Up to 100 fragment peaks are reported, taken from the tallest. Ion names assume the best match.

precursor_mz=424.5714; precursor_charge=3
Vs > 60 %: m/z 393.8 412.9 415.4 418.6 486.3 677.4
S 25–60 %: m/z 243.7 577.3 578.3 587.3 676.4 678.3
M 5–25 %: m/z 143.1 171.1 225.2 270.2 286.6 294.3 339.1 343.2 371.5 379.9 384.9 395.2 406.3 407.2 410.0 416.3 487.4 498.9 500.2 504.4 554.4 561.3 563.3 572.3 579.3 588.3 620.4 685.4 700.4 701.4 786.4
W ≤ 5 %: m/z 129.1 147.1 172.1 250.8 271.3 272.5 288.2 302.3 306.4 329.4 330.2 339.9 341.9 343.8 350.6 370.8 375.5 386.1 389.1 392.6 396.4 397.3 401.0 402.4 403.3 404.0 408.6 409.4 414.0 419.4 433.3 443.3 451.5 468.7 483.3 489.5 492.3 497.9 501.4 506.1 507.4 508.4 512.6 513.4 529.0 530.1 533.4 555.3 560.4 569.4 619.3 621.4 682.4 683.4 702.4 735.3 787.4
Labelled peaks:
147.1 y1
389.1 y3
486.3 y4
243.7 y4^2
587.3 y5
294.3 y5^2
700.4 y6
415.4 y7^2
443.3 b3
685.4 b5
343.2 b5^2
786.4 b6
393.8 b6^2
406.3 y7-18^2
384.9 b6-18^2
554.4 b9-18^2
563.3 b9^2 or y9-18^2
572.3 b4 or y9^2
418.6 precursor-18^3
487.4 y4 isotope
588.3 y5 isotope
787.4 b6 isotope
Candidate sequences:
1) KQWELTPLEK - very high
Mods: none
Calculated mass: 1270.6921 Da
Error: +0.2 ppm
Matched intensity: 47%
Backbone bonds with an ion: 6 of 9
Neutral mass: 1270.692 Da
Residues whose order the peaks leave open: K1-W3, L8-E9

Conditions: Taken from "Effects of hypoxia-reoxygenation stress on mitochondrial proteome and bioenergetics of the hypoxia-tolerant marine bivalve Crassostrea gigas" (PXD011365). Sampled organism(s): Magallana gigas. Cleaved with trypsin. MS2 resolution: low (0.5 m/z tolerance).